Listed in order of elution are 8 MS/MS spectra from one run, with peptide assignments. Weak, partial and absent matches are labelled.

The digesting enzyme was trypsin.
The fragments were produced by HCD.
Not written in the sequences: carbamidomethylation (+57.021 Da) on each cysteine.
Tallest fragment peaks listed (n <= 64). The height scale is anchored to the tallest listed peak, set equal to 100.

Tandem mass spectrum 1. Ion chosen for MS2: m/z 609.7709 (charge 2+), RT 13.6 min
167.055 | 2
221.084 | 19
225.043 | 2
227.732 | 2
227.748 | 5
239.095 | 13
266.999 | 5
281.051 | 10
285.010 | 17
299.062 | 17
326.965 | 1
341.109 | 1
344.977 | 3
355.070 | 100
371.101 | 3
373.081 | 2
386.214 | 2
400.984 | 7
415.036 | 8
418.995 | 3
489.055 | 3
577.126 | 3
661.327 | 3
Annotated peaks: y3 (386.214) | y6 (661.327) | b3-H2O (341.109)
Shortlist: {"EDNAQSSTPNR": "60%"}

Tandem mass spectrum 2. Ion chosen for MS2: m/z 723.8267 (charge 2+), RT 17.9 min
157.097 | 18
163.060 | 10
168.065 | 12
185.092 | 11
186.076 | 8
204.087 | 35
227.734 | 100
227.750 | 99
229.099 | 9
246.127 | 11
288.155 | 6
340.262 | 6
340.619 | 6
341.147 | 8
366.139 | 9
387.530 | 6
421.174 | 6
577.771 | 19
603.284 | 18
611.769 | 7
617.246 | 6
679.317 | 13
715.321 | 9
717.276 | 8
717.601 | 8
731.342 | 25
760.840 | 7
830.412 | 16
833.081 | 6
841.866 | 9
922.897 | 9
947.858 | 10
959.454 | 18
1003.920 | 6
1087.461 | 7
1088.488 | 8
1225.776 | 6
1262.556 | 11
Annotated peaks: y6 (603.284) | y7 (731.342) | y8 (830.412) | y9 (959.454) | y10 (1088.488) | y12 (1262.556) | b2 (185.092) | b6 (617.246) | b4-H2O (341.147) | a2 (157.097)
Shortlist: {"SPSSEEVQGENAGR": "90%"}
Mods: none | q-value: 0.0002

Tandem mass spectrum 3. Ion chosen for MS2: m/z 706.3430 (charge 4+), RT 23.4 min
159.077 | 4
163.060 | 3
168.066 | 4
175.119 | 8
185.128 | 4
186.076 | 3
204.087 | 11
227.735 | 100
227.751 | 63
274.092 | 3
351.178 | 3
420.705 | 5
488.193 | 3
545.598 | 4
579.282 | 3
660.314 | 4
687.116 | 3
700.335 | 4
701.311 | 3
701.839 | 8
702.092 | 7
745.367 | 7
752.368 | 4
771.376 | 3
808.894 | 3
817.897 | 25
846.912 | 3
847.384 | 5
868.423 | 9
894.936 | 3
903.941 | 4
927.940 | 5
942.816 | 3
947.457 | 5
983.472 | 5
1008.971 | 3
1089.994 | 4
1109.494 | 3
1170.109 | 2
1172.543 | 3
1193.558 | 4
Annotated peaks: y1 (175.119) | y7 (745.367) | y11 (1193.558) | y15++ (817.897) | y15+++ (545.598) | y16++ (868.423) | y16+++ (579.282) | y17++ (903.941) | y18++ (947.457) | y25++++ (660.314) | b2 (185.128) | b6 (700.335) | b7 (771.376) | y15-H2O++ (808.894) | y17-H2O++ (894.936) | p-H2O++++ (701.839) | p-NH3++++ (702.092) | internal-CQQA (488.193)
Shortlist: {"LAVCQQASASATPTSRPYSTGSTSTHR": "90%"}
Mods: only the fixed ones | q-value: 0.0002

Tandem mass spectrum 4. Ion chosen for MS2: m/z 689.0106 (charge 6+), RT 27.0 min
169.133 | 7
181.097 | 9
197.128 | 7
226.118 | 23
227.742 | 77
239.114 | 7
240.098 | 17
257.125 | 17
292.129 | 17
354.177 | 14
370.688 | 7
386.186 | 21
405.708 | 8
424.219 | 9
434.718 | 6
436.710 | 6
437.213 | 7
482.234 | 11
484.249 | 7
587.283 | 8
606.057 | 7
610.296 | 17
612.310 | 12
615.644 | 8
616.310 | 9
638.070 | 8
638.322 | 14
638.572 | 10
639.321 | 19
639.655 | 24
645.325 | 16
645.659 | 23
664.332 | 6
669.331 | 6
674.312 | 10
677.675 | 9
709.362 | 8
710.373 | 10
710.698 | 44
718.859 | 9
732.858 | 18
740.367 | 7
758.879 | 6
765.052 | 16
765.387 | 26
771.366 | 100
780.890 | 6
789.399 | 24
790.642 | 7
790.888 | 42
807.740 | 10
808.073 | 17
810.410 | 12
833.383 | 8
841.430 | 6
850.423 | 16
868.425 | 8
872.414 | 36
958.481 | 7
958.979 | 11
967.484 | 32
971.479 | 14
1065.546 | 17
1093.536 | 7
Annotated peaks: y4 (424.219) | y5 (587.283) | y6 (674.312) | y7 (771.366) | y7++ (386.186) | y8 (872.414) | y8++ (436.710) | y9 (971.479) | y14++ (790.888) | b4 (484.249) | b5 (612.310) | b6 (740.367) | b6++ (370.688) | b7 (868.425) | b7++ (434.718) | b9 (1093.536) | b11++ (664.332) | b12++ (732.858) | b13++ (789.399) | b17++ (967.484) | b17+++ (645.325) | b18+++ (677.675) | b19++ (1065.546) | b19+++ (710.698) | b20+++ (765.052) | b21+++ (807.740) | b22+++ (850.423) | y12-H2O++ (669.331) | b13-NH3++ (780.890) | b17-H2O++ (958.481) | b17-NH3++ (958.979) | internal-PV-CO (169.133) | internal-PV (197.128) | internal-QP (226.118) | internal-QQ (257.125) | internal-YQ (292.129) | internal-QQP (354.177) | internal-QQQP (482.234) | internal-PQQQQ (610.296) | internal-PVYQQ (616.310) | internal-PQQQQV (709.362) | internal-PQPHHI (710.373) | b17+++ isotope (645.659) | b20+++ isotope (765.387) | b21+++ isotope (808.073)
Shortlist: {"RPTEQQQPQPHHIPTSAPVYQQPQQQQVTPSYGGYK": "99%"}
Mods: none | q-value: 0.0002

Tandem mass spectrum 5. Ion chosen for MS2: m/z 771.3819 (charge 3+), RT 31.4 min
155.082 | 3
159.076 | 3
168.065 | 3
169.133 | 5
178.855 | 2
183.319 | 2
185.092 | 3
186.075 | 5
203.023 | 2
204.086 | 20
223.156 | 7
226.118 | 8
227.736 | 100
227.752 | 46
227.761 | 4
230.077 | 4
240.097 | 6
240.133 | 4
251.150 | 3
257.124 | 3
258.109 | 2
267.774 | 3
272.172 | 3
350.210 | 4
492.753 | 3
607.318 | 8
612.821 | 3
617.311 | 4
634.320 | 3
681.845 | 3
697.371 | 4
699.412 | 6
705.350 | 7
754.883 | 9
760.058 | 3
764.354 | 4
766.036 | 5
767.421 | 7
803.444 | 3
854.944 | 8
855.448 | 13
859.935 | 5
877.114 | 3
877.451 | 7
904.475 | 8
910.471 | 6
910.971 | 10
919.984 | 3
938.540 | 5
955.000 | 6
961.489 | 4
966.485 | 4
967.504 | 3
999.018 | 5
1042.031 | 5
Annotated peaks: y13++ (705.350) | y14++ (754.883) | y16++ (854.944) | y17++ (904.475) | y18++ (955.000) | y20++ (1042.031) | b2 (230.077) | y16++ isotope (855.448)
Shortlist: {"DNSSTVSIVGRPVAVSCSYTGR": "90%"}
Mods: only the fixed ones | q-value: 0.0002

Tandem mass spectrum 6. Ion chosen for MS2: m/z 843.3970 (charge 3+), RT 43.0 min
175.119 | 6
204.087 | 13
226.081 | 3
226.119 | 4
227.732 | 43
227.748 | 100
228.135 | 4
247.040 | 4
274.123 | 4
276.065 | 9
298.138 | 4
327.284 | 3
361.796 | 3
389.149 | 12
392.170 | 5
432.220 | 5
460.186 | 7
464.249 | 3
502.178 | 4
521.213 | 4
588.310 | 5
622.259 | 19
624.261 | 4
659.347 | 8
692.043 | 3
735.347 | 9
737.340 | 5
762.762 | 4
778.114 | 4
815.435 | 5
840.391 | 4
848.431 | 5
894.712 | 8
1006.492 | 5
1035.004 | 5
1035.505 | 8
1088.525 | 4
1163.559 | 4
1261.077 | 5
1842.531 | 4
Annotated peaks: y1 (175.119) | y4 (432.220) | y6 (588.310) | y7 (659.347) | y9 (815.435) | y13 (1163.559) | y21++ (1035.004) | b2 (276.065) | b3 (389.149) | b4 (460.186) | b8-H2O (840.391) | y21++ isotope (1035.505)
Shortlist: {"DCLAPSTLCSFLSSSSGVAGVGAER": "90%"}
Mods: only the fixed ones | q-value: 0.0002
Probable co-eluting peptide: AGLPCQDLEFVQFHPTGIYGAGCLITEGCR [z=4] - y3 (392.170) | y4 (521.213) | y5 (622.259) | y6 (735.347) | y7 (848.431)

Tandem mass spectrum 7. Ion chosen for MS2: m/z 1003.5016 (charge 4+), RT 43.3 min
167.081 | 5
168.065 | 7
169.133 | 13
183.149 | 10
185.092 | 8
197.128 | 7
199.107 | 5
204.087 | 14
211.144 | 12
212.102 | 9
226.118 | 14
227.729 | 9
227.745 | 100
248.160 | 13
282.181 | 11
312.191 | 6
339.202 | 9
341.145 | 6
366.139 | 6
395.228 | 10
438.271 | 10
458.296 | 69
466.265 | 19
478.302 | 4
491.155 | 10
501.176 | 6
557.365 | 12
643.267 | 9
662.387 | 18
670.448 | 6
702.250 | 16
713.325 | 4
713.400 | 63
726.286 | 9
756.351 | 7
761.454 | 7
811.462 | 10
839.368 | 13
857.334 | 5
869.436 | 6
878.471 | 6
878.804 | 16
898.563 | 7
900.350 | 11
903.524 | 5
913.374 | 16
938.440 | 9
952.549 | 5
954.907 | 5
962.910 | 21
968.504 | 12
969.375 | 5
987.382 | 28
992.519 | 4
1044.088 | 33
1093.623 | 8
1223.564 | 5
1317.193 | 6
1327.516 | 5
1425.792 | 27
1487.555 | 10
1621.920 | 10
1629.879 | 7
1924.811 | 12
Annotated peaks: y2 (248.160) | y4 (458.296) | y5 (557.365) | y6 (670.448) | y8 (898.563) | y14 (1425.792) | y14++ (713.400) | y16 (1621.920) | y16++ (811.462) | y18++ (903.524) | y21++ (1044.088) | y22++ (1093.623) | b4 (491.155) | b6 (702.250) | b8 (900.350) | b9 (987.382) | b12 (1327.516) | b13 (1487.555) | b17 (1924.811) | b9-H2O (969.375) | internal-SP-H2O (167.081) | internal-VP-CO (169.133) | internal-PL-CO (183.149) | internal-SP (185.092) | internal-VP (197.128) | internal-PT (199.107) | internal-PL (211.144) | internal-PN (212.102) | internal-PQ (226.118) | internal-PLA (282.181) | internal-PLT (312.191) | internal-PQI (339.202) | internal-PQD (341.145) | internal-PSPL (395.228) | internal-PQIV (438.271) | internal-PSPLA (466.265) | internal-PLAPV (478.302) | internal-PQDC (501.176) | internal-PQDCPQ (726.286)
Shortlist: {"CQDSPNPTSPQDCPQIVPSPLAPVPTGGSQDILVPLTK": "90%"}
Mods: only the fixed ones | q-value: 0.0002

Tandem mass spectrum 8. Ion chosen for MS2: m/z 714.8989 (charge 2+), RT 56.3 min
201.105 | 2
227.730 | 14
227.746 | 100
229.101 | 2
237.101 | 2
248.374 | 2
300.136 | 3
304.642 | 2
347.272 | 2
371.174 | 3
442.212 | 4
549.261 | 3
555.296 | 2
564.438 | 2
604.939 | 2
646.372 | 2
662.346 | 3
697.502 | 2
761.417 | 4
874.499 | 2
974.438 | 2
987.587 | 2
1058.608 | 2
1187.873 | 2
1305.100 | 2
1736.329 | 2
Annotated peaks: y8 (761.417) | y9 (874.499) | y10 (987.587) | b5 (442.212) | b6 (555.296)
Shortlist: {"GAAQNIIRASTGAAK": "60%"}